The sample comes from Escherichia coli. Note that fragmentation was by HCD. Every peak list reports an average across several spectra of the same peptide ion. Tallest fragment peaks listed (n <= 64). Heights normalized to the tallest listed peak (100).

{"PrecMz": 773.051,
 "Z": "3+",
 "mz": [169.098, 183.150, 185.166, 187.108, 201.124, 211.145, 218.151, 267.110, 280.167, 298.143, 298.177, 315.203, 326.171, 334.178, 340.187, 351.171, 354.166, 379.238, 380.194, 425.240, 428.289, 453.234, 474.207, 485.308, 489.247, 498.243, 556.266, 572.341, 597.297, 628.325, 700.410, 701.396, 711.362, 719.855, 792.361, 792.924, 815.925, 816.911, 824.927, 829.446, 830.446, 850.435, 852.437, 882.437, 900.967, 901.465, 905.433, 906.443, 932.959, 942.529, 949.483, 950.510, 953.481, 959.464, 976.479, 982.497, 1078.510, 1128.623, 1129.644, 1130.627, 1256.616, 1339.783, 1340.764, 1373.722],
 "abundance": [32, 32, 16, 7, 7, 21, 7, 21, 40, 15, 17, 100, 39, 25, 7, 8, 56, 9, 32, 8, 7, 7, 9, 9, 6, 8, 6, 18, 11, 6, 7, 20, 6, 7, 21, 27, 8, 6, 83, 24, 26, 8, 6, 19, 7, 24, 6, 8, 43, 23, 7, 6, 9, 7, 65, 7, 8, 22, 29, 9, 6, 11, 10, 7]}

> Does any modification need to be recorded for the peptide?
Yes. Mods: cyclisation to pyroglutamate on Q1 and oxidation on M18.

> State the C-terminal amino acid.
Lysine, K.

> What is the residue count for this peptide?
Residues: 20.

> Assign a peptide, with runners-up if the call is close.
Q(pyro)EIVTDPLEQEVNKNVFM(ox)GK
ID confidence: 99%

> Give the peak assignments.
y3	351.171
y4	498.243
y5	597.297
y6	711.362
y8	953.481
y12^2	719.855
y14^2	824.927
y15^2	882.437
y16^2	932.959
y17^2	982.497
b3	354.166
b4	453.234
y2-17	187.108
y14-64^2	792.924
y14-18^2	815.925
y15-64^2	850.435
y16-64^2	900.967
y17-64^2	950.510
b16-18^2	901.465
a3	326.171
a4	425.240
internal PLE	340.187

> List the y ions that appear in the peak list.
y3, y4, y5, y6, y8, y12, y14, y15, y16 and y17.

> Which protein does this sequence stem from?
NADH-quinone oxidoreductase subunit B (nuoB, P0AFC7), residues 22 to 41.